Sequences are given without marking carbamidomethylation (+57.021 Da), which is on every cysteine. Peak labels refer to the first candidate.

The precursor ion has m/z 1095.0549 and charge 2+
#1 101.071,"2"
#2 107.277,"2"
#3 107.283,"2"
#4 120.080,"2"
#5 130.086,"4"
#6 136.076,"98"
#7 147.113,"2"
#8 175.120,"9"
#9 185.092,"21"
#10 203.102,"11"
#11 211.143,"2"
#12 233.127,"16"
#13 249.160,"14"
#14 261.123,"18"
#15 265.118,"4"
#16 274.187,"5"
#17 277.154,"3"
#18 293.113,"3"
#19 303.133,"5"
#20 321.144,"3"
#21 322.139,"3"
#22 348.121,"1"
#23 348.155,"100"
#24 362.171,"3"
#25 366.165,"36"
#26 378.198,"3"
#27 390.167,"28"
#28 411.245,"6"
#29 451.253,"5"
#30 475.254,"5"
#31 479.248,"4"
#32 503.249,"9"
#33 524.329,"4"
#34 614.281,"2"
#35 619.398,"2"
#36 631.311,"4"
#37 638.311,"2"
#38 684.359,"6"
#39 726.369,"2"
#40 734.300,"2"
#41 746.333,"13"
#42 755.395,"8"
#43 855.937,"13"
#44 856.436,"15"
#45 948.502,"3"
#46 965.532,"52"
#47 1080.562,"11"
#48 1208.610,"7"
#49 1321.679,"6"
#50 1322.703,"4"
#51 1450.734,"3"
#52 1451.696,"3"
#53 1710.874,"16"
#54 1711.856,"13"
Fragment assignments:
mz,ion
101.071,imm. Q
136.076,imm. Y
175.120,y1
185.092,b2-H2O
203.102,b2
211.143,internal IP
233.127,internal PY-CO
249.160,internal YI-CO
261.123,internal PY
265.118,internal TY
274.187,y2
277.154,internal YI
293.113,internal YE
348.155,b3-H2O
366.165,b3
378.198,internal TYI
390.167,internal PYE
411.245,y3
451.253,a4
475.254,internal TYIP
479.248,b4
503.249,internal IPYE
524.329,y4
631.311,internal PYELQ
684.359,y5
746.333,internal PYELQD
755.395,y6
855.937,y14++
856.436,y14++ isotope
948.502,y8-NH3
965.532,y8
1080.562,y9
1208.610,y10
1450.734,y12
1710.874,y14
Assignment: TTYIPYELQDPIACLHVR
ID confidence: near certain
Next best: nothing close
Chemical formula: C99H153N25O29S
Mass error: -1.6 ppm
Backbone bonds with an ion: 13 of 17
Species: Salmo salar
Order taken from the database: P5-Y6, E7-L8, P11-I12

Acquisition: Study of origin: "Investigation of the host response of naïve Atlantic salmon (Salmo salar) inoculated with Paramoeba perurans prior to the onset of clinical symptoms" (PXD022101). Species: Salmo salar. Naive Atlantic salmon were challenged with the amoeba Paramoeba perurans, the cause of amoebic gill disease, and gill and serum were sampled from unchallenged controls and at 2, 3, 4, 7, 9, 11 and 14 days post-inoculation (four fish per timepoint). Label-free proteomics compared each timepoint with naive controls to characterise the early host immune response. This deposit holds serum runs only. Serum diluted in Tris/SDS buffer, reduced with DTT, FASP clean-up, iodoacetamide alkylation, trypsin digestion, C18 StageTip desalting; 60 min C18 nanoLC gradient, Q Exactive data-dependent top-12 HCD, label-free. The sample: material: blood serum. Protease for the digest: trypsin. Data were collected with HCD fragmentation on Q Exactive.